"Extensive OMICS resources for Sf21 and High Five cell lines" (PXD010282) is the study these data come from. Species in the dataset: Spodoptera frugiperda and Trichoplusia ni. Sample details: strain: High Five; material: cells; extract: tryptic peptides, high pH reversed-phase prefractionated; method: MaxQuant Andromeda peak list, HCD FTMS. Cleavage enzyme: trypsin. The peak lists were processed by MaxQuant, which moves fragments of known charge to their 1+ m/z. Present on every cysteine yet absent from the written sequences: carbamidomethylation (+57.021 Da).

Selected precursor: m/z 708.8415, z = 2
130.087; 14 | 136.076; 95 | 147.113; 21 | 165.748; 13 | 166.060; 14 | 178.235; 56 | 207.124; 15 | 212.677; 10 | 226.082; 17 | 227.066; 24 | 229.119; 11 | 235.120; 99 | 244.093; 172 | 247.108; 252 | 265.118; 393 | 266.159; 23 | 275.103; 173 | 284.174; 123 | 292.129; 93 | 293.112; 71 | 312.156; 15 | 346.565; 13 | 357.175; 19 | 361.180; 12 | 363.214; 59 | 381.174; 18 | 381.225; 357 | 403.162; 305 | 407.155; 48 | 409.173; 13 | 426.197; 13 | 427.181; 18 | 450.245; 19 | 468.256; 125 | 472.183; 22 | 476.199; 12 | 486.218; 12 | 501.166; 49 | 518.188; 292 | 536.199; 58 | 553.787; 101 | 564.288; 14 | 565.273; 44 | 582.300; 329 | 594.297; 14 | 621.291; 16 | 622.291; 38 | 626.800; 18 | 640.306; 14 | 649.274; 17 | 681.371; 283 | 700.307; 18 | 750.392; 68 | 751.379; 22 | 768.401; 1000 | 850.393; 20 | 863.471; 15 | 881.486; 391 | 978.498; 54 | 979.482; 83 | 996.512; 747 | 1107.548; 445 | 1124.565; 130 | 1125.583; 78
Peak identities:
y1-17: 130.087
imm Y: 136.076
y1: 147.113
internal PH-28: 207.124
internal DL: 229.119
internal PH: 235.120
internal QD: 244.093
a2: 265.118
y2-18: 266.159
b2-18: 275.103
y2: 284.174
internal YQ: 292.129
b2: 293.112
internal QDL: 357.175
y3-18: 363.214
y3: 381.225
b3-18: 403.162
internal YQD: 407.155
y4-18: 450.245
y4: 468.256
b4-18: 518.188
b4: 536.199
y10-18^2+: 553.787
y5-18: 564.288
y5-17: 565.273
y5: 582.300
y6: 681.371
y7-18: 750.392
y7-17: 751.379
y7: 768.401
y8-18: 863.471
y8: 881.486
y9-18: 978.498
y9-17: 979.482
y9: 996.512
y10-17: 1107.548
y10: 1124.565
Sequence: EYQDLSVNSPHK - 99%
Formula: C61H93N17O22 | Backbone bonds with an ion: 10 of 11 | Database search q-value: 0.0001 | Observed mass: 1415.668 Da | Residues whose order the peaks leave open: E1-Y2